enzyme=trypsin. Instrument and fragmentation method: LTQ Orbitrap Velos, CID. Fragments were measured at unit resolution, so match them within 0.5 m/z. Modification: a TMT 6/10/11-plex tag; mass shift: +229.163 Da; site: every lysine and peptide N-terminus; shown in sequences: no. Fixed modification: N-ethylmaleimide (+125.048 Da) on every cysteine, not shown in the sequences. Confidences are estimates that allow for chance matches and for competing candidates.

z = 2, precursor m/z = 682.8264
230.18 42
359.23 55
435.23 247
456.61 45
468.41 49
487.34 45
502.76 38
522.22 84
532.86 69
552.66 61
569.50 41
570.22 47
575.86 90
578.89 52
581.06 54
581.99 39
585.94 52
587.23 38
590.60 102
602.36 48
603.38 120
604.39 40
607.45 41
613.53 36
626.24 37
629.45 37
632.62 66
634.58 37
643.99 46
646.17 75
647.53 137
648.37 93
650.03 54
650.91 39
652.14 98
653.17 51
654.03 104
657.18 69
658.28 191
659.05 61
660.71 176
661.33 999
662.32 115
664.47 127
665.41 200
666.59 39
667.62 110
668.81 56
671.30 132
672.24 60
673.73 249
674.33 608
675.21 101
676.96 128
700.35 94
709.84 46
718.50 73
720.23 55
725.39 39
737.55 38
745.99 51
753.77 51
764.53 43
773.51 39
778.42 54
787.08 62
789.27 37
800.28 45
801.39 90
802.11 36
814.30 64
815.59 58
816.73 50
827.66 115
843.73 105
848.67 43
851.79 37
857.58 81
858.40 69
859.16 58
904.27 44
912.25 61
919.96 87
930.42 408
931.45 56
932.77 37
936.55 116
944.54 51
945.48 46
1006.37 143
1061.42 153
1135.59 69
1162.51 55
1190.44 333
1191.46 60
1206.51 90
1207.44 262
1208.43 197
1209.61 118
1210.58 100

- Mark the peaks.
  y3 = 435.23; y6 = 778.42; y7 = 1006.37; b1 = 359.23; b2 = 587.23; b3 = 700.35; b4 = 801.39; b5 = 930.42; b6 = 1061.42; b7 = 1190.44; a7 = 1162.51; precursor-H2O(2+) = 673.73; b5 iso1 = 931.45; b7 iso1 = 1191.46

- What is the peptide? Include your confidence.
  ECLTEMER
Chance of being right: 99%

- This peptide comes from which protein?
  Glucose-induced degradation protein 8 homolog (Gid8, Q9D7M1), residues 138 to 145.

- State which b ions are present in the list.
  b1, b2, b3, b4, b5, b6 and b7.

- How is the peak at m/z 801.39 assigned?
  The peak at m/z 801.39 is the ion b4, which here means the first 4 residues (ECLT), charge 1+.